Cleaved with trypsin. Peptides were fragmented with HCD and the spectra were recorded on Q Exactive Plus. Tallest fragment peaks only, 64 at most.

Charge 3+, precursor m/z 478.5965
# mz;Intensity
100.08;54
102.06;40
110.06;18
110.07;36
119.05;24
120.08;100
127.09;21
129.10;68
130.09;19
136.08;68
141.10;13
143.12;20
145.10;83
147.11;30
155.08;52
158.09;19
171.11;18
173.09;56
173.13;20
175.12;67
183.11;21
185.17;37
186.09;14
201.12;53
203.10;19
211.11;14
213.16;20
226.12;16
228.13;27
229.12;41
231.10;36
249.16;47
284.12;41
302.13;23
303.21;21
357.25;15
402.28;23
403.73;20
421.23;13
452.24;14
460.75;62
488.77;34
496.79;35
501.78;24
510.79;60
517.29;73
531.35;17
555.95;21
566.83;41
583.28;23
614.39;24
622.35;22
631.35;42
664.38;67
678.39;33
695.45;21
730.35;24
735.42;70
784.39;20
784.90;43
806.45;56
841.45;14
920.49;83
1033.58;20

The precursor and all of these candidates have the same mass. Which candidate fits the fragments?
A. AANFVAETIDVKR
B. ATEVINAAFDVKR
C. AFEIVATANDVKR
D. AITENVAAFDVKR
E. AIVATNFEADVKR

Best fit: B
Per candidate, the matched b and y ions number 3 for A, 15 for B, 4 for C, 7 for D and 3 for E.

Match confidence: high, 99%
Identified fragments: Imm-E 102.06, Imm-F 120.08, a2 145.10, b2-H2O 155.08, y1-NH3 158.09, b2 173.09, y1 175.12, int VI-CO 185.17, int NA 186.09, int EV-CO 201.12, int TE-CO 203.10, int EV-H2O 211.11, int VI 213.16, int IN 228.13, int EV 229.12, int TE 231.10, b3-H2O 284.12, b3 302.13, y2 303.21, y3 402.28, y7++ 403.73, y8-NH3++ 452.24, y8++ 460.75, y9++ 517.29, y10++ 566.83, y11-H2O++ 622.35, y11++ 631.35, y5 664.38, y6 735.42, y7 806.45, y8 920.49, y9 1033.58